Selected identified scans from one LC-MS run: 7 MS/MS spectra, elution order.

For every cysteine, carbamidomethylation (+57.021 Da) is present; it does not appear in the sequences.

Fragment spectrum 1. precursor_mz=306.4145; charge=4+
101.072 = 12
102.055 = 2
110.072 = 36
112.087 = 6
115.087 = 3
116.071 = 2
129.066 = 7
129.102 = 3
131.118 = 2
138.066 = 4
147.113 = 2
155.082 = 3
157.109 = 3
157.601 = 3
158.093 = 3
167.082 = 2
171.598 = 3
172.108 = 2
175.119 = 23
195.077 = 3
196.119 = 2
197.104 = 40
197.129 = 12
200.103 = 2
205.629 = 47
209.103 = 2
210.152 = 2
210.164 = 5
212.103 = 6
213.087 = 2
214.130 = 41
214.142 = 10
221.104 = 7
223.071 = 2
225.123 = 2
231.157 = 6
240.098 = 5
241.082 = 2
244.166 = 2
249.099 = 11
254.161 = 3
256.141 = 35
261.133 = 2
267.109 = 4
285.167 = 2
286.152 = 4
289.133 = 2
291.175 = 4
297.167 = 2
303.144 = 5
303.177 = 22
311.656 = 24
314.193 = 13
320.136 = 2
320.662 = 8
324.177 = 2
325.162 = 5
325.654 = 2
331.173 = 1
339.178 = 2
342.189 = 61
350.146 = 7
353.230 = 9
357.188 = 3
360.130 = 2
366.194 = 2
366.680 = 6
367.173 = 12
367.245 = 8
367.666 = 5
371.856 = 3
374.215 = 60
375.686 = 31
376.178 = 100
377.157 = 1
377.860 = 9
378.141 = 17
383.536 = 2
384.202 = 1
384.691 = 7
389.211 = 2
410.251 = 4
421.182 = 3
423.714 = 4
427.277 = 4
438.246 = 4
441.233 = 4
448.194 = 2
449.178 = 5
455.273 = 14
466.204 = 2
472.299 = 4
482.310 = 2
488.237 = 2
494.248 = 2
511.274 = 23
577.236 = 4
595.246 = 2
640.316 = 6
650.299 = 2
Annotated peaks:
* 175.119 = y1 +R
* 303.177 = y2 +Q
* 374.215 = y3 +A
* 511.274 = y4 +H
* 256.141 = y4++
* 640.316 = y5 +E
* 320.662 = y5++
* 384.691 = y6++ +Q
* 441.233 = y7++ +L
* 389.211 = y9+++ +RQ
* 214.130 = b2 +GR
* 342.189 = b3 +Q
* 171.598 = b3++
* 455.273 = b4 +L
* 157.109 = y1-H2O
* 158.093 = y1-NH3
* 285.167 = y2-H2O
* 286.152 = y2-NH3
* 357.188 = y3-NH3
* 494.248 = y4-NH3
* 311.656 = y5-H2O++
* 375.686 = y6-H2O++
* 376.178 = y6-NH3++
* 196.119 = b2-H2O
* 197.104 = b2-NH3
* 324.177 = b3-H2O
* 325.162 = b3-NH3
* 438.246 = b4-NH3
* 314.193 = a3
* 427.277 = a4
* 172.108 = internal AQ-CO
* 200.103 = internal AQ
* 209.103 = internal HA
* 249.099 = internal EH-H2O
* 267.109 = internal EH
* 466.204 = internal QEHA
* 101.072 = imm Q
* 102.055 = imm E
* 110.072 = imm H
* 112.087 = imm R-NH3
Best candidate: GRQLQEHAQR
Est. probability: 99%
Matched intensity: 69%
From protein: Zinc finger and BTB domain-containing protein 1 (ZBTB1, Q9Y2K1)
Precursor neutral mass: 1221.629 Da

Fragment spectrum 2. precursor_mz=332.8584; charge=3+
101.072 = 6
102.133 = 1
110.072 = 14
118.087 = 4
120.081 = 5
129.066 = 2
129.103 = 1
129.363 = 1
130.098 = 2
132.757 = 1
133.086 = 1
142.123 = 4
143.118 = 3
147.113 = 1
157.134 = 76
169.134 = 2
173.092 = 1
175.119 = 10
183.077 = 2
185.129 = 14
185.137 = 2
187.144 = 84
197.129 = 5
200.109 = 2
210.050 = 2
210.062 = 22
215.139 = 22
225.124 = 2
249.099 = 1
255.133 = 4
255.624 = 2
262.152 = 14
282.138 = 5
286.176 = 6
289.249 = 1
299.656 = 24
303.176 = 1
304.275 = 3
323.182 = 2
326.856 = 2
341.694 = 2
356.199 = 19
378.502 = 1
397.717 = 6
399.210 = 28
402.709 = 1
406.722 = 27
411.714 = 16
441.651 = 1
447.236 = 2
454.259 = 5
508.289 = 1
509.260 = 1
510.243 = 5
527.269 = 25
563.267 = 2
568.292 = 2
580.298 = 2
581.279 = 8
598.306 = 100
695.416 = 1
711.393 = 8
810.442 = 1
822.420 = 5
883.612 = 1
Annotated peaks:
* 175.119 = y1 +R
* 262.152 = y2 +S
* 399.210 = y3 +H
* 200.109 = y3++
* 527.269 = y4 +Q
* 598.306 = y5 +A
* 299.656 = y5++
* 711.393 = y6 +L
* 356.199 = y6++
* 406.722 = y7++ +T
* 185.129 = b2 +AL
* 286.176 = b3 +T
* 509.260 = y4-H2O
* 510.243 = y4-NH3
* 255.133 = y4-H2O++
* 255.624 = y4-NH3++
* 580.298 = y5-H2O
* 581.279 = y5-NH3
* 397.717 = y7-H2O++
* 454.259 = y8-H2O++
* 157.134 = a2
* 326.856 = prec-H2O+++
* 187.144 = internal LT-CO
* 197.129 = internal LT-H2O
* 215.139 = internal LT
* 101.072 = imm Q
* 110.072 = imm H
Best candidate: ALTLAQHSR
Est. probability: 99%
Matched intensity: 83%
From protein: Serine/threonine-protein kinase DCLK3 (DCLK3, Q9C098)
Precursor neutral mass: 995.553 Da

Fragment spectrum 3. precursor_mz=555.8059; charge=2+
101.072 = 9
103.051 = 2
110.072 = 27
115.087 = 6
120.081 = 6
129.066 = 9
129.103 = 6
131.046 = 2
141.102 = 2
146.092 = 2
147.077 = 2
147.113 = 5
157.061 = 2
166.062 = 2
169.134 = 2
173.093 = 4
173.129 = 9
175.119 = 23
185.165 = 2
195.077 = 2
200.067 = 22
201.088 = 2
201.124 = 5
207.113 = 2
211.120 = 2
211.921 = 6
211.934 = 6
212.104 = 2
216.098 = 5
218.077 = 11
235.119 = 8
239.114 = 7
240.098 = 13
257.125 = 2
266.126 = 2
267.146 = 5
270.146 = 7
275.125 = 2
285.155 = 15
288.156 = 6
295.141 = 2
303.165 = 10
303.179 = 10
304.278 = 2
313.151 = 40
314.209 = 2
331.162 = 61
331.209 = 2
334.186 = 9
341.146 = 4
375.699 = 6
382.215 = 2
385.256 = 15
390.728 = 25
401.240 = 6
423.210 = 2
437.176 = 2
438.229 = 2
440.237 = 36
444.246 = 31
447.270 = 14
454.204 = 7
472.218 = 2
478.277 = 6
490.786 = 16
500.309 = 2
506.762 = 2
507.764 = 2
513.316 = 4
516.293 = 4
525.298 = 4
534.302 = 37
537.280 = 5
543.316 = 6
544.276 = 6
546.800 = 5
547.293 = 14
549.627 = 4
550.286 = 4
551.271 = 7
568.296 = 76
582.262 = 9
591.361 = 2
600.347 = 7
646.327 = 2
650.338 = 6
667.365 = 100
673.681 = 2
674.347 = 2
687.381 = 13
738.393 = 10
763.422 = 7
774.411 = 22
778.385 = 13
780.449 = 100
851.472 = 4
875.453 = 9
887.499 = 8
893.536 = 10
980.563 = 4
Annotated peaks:
* 175.119 = y1 +R
* 303.179 = y2 +Q
* 440.237 = y3 +H
* 568.296 = y4 +Q
* 667.365 = y5 +V
* 334.186 = y5++
* 780.449 = y6 +L
* 390.728 = y6++
* 893.536 = y7 +I
* 447.270 = y7++
* 980.563 = y8 +S
* 490.786 = y8++
* 131.046 = b1 +[Carbamyl]-S
* 218.077 = b2 +S
* 331.162 = b3 +I
* 444.246 = b4 +L
* 543.316 = b5 +V
* 423.210 = y3-NH3
* 550.286 = y4-H2O
* 551.271 = y4-NH3
* 650.338 = y5-NH3
* 763.422 = y6-NH3
* 382.215 = y6-NH3++
* 200.067 = b2-H2O
* 313.151 = b3-H2O
* 103.051 = a1
* 303.165 = a3
* 546.800 = prec-H2O++
* 547.293 = prec-NH3++
* 173.129 = internal SI-CO
* 201.124 = internal SI
* 266.126 = internal QH
* 314.209 = internal SIL
* 478.277 = internal LVQH
* 101.072 = imm Q
* 110.072 = imm H
Best candidate: [Carbamyl]-SSILVQHQR
Est. probability: 99%
Matched intensity: 66%
From protein: Zinc finger protein 24 (ZNF24, P17028)
Precursor neutral mass: 1109.597 Da

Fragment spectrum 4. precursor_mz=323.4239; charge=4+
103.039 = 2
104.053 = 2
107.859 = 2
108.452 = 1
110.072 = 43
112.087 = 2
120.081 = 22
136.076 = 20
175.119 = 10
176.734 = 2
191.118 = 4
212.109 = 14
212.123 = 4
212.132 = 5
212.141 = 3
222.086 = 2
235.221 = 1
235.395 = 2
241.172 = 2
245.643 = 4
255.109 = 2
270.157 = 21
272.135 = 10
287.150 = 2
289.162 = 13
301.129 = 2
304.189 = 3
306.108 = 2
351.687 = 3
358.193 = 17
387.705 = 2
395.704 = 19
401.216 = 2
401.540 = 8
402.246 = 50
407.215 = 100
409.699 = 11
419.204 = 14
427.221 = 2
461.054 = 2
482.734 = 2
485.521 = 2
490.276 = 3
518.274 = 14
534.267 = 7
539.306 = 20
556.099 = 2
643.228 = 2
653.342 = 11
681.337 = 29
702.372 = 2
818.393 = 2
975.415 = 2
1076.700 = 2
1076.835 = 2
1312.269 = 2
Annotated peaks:
* 175.119 = y1 +R
* 289.162 = y2 +N
* 402.246 = y3 +L
* 539.306 = y4 +H
* 270.157 = y4++
* 702.372 = y5 +Y
* 351.687 = y5++
* 358.193 = y8+++ +RDV
* 407.215 = y9+++ +F
* 272.135 = y2-NH3
* 191.118 = a2
* 301.129 = internal YH
* 419.204 = internal FRD
* 518.274 = internal FRDV
* 534.267 = internal RDVY
* 110.072 = imm H
* 112.087 = imm R-NH3
* 120.081 = imm F
* 136.076 = imm Y
Best candidate: AFRDVYHLNR
Est. probability: 99%
Matched intensity: 70%
Precursor neutral mass: 1289.666 Da

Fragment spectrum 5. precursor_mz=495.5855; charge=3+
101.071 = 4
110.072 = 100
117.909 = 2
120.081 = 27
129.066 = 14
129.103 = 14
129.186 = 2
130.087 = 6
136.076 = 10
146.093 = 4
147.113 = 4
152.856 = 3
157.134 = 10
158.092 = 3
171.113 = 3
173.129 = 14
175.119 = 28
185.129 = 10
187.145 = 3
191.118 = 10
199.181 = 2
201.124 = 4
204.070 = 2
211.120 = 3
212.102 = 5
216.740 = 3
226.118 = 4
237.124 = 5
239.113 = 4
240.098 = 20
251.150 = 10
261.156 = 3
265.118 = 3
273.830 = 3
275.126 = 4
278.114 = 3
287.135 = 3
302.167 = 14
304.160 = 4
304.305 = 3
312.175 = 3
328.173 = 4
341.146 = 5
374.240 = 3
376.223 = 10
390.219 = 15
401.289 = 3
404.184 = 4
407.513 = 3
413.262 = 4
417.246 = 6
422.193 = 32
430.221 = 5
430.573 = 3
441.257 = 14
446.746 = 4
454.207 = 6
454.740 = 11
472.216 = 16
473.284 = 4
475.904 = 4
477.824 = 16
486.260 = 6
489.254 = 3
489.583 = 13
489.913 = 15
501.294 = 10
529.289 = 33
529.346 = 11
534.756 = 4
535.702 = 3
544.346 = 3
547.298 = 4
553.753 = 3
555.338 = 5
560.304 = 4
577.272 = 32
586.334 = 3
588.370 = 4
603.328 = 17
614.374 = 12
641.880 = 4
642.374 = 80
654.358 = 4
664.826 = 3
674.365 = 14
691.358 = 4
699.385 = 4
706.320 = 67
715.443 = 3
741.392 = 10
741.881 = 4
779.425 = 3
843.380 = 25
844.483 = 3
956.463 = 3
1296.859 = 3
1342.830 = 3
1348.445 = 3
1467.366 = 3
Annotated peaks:
* 175.119 = y1 +R
* 304.160 = y2 +E
* 417.246 = y3 +L
* 577.272 = y4 +C
* 706.320 = y5 +E
* 843.380 = y6 +H
* 422.193 = y6++
* 956.463 = y7 +L
* 664.826 = y10++ +SWV
* 430.221 = b3 +RSW
* 529.289 = b4 +V
* 642.374 = b5 +L
* 779.425 = b6 +H
* 390.219 = b6++
* 454.740 = b7++ +E
* 534.756 = b8++ +C
* 158.092 = y1-NH3
* 287.135 = y2-NH3
* 501.294 = a4
* 614.374 = a5
* 489.583 = prec-H2O+++
* 489.913 = prec-NH3+++
* 251.150 = internal LH
* 110.072 = imm H
Best candidate: RSWVLHECLER
Est. probability: 99%
Matched intensity: 53%
From protein: NBAS subunit of NRZ tethering complex (NBAS, A2RRP1)
Precursor neutral mass: 1483.735 Da

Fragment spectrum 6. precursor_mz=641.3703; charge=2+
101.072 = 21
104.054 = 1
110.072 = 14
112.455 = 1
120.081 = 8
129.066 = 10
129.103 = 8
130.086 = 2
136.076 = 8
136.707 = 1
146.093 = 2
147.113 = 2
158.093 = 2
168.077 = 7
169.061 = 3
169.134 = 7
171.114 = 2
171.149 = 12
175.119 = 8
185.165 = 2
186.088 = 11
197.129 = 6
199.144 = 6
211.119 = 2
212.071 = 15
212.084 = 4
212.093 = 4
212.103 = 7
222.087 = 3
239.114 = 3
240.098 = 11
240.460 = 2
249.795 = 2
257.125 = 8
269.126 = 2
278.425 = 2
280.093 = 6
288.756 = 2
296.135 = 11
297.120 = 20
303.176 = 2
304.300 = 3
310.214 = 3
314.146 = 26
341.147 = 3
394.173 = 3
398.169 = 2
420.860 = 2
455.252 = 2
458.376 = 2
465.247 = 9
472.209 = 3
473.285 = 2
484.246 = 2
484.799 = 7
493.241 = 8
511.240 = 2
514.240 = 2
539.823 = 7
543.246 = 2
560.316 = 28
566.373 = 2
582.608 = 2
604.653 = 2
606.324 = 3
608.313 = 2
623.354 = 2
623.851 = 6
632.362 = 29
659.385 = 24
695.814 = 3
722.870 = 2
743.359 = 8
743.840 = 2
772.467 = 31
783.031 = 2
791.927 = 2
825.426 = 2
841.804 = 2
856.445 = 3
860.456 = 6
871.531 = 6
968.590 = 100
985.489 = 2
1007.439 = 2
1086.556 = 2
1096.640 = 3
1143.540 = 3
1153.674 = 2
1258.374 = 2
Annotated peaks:
* 175.119 = y1 +R
* 303.176 = y2 +Q
* 473.285 = y4 +GI
* 560.316 = y5 +S
* 659.385 = y6 +V
* 772.467 = y7 +L
* 871.531 = y8 +V
* 968.590 = y9 +P
* 484.799 = y9++
* 1096.640 = y10 +Q
* 1153.674 = y11 +G
* 186.088 = b2 +QG
* 314.146 = b3 +Q
* 623.354 = b6 +PVL
* 539.823 = y10-H2O++
* 168.077 = b2-H2O
* 169.061 = b2-NH3
* 296.135 = b3-H2O
* 297.120 = b3-NH3
* 394.173 = b4-NH3
* 493.241 = b5-NH3
* 606.324 = b6-NH3
* 101.072 = a1
* 158.093 = a2
* 632.362 = prec-H2O++
* 169.134 = internal PV-CO
* 171.114 = internal GI
* 197.129 = internal PV
* 310.214 = internal PVL
Best candidate: QGQPVLVSGIQR
Est. probability: 99%
Matched intensity: 62%
From protein: Lysine-specific demethylase hairless (HR, O43593)
Precursor neutral mass: 1280.726 Da

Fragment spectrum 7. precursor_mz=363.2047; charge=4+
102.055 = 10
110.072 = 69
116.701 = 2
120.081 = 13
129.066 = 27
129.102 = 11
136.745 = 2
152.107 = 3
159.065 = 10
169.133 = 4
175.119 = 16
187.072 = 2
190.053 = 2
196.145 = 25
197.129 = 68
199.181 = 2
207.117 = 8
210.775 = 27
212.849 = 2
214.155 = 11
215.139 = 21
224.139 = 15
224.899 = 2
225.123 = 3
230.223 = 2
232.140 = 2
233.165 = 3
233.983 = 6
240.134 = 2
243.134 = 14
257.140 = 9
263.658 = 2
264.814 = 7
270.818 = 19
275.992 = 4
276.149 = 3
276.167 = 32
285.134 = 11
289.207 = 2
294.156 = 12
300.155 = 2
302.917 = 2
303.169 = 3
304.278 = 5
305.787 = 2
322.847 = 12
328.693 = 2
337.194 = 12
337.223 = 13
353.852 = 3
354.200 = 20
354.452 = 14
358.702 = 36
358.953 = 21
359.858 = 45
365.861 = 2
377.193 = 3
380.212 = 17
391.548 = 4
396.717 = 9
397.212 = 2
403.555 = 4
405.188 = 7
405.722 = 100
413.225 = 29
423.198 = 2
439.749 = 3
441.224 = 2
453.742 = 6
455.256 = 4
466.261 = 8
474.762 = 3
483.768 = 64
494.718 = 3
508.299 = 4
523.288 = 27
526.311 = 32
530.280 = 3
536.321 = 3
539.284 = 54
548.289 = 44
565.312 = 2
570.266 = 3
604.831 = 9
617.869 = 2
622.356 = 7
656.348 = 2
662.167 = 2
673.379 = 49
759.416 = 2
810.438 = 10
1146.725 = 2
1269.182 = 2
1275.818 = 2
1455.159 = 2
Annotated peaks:
* 175.119 = y1 +R
* 276.167 = y2 +T
* 413.225 = y3 +H
* 207.117 = y3++
* 526.311 = y4 +L
* 263.658 = y4++
* 673.379 = y5 +F
* 337.194 = y5++
* 810.438 = y6 +H
* 405.722 = y6++
* 270.818 = y6+++
* 455.256 = y7++ +V
* 483.768 = y8++ +G
* 322.847 = y8+++
* 548.289 = y9++ +E
* 365.861 = y9+++
* 604.831 = y10++ +L
* 403.555 = y10+++
* 302.917 = y10++++
* 508.299 = y4-H2O
* 656.348 = y5-NH3
* 396.717 = y6-H2O++
* 397.212 = y6-NH3++
* 474.762 = y8-H2O++
* 539.284 = y9-H2O++
* 224.139 = b2-H2O
* 225.123 = b2-NH3
* 337.223 = b3-H2O
* 523.288 = b5-H2O
* 622.356 = b6-H2O
* 759.416 = b7-H2O
* 380.212 = b7-H2O++
* 453.742 = b8-H2O++
* 214.155 = a2
* 358.702 = prec-H2O++++
* 187.072 = internal EG
* 215.139 = internal LE-CO
* 243.134 = internal LE
* 257.140 = internal HF-CO
* 285.134 = internal HF
* 294.156 = internal GVH
* 300.155 = internal LEG
* 423.198 = internal EGVH
* 441.224 = internal GVHF
* 102.055 = imm E
* 110.072 = imm H
* 120.081 = imm F
* 358.953 = prec-H2O++++ M+1
Best candidate: QILEGVHFLHTR
Est. probability: 99%
Matched intensity: 70%
From protein: Serine/threonine-protein kinase 17A (STK17A, Q9UEE5)
Precursor neutral mass: 1448.790 Da

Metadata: The sample was prepared from Homo sapiens. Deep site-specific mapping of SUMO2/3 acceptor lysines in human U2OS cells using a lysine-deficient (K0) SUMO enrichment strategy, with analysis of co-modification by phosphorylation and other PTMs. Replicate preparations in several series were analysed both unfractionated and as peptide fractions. The sample: strain: U2OS; material: cells; method: Q Exactive HF; fraction: F5. Digestion enzyme: trypsin. Precursors were fragmented using HCD.